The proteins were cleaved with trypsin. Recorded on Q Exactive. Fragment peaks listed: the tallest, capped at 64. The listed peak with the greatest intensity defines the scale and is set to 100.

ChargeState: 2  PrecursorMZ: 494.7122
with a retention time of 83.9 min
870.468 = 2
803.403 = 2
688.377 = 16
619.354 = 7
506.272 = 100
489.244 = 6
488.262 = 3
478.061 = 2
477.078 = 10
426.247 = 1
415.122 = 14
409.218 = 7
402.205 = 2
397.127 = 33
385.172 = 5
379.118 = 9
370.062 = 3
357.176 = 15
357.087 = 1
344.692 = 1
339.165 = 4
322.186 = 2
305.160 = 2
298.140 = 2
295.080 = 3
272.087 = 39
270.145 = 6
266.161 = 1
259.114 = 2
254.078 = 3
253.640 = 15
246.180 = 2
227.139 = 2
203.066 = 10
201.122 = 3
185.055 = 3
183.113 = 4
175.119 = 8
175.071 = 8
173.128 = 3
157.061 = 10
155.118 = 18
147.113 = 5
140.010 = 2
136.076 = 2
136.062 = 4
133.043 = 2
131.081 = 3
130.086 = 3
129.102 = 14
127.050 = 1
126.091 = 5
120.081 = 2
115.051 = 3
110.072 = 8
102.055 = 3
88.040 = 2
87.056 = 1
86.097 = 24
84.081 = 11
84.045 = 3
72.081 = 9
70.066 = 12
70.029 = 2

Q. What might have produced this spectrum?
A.
1. SDS(ph)LPSFR (near certain)

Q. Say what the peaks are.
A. 175.12: y1 | 322.19: y2 | 409.22: y3 | 506.27: y4 | 253.64: y4++ | 619.35: y5 | 203.07: b2 | 370.06: b3 | 305.16: y2-NH3 | 488.26: y4-H2O | 489.24: y4-NH3 | 688.38: y6-H3PO4 | 344.69: y6-H3PO4++ | 803.40: y7-H3PO4 | 402.21: y7-H3PO4++ | 185.06: b2-H2O | 272.09: b3-H3PO4 | 385.17: b4-H3PO4 | 175.07: a2 | 70.07: Imm-P | 86.10: Imm-L/I | 88.04: Imm-D | 120.08: Imm-F

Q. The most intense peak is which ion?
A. Ion: y4. m/z: 506.272. Corresponds to the last 4 residues (PSFR), charge 1+.